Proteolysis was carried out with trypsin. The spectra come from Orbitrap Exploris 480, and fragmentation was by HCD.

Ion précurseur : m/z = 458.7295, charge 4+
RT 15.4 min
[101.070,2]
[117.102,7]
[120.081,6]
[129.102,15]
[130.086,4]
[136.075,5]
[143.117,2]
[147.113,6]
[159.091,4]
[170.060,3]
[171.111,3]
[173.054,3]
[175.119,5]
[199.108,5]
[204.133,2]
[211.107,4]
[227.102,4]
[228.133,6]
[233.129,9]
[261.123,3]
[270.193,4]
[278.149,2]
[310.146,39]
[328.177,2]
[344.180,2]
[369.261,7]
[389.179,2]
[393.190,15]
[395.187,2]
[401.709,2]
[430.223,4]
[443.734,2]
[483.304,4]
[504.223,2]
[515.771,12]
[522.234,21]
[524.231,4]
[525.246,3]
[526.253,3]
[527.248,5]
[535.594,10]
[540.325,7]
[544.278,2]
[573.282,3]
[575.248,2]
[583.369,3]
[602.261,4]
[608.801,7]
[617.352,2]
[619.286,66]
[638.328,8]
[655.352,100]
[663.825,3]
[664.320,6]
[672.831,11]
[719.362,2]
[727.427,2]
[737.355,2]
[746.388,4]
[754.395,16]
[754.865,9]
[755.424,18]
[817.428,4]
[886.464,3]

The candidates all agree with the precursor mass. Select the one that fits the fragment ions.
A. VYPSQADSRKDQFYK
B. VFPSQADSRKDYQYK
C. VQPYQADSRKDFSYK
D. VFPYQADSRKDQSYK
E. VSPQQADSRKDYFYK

C

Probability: 99%
Peaks accounted for:
101.070,Imm-Q
120.081,Imm-F
129.102,y1-H2O
130.086,y1-NH3
136.075,Imm-Y
147.113,y1
199.108,y3++
211.107,b2-NH3
228.133,b2
344.180,y8+++
515.771,y8++
527.248,y4-NH3
535.594,y13+++
544.278,y4
573.282,y9++
608.801,y10++
663.825,y11-H2O++
664.320,y11-NH3++
672.831,y11++
Looks chimeric with: RIVNGDVPESMR, 3+, precursor 458.24. Ions: y1 175.119, b2 270.193, b3 369.261, y3 393.190, b4 483.304, y4 522.234, b5 540.325, y5 619.286, b6 655.352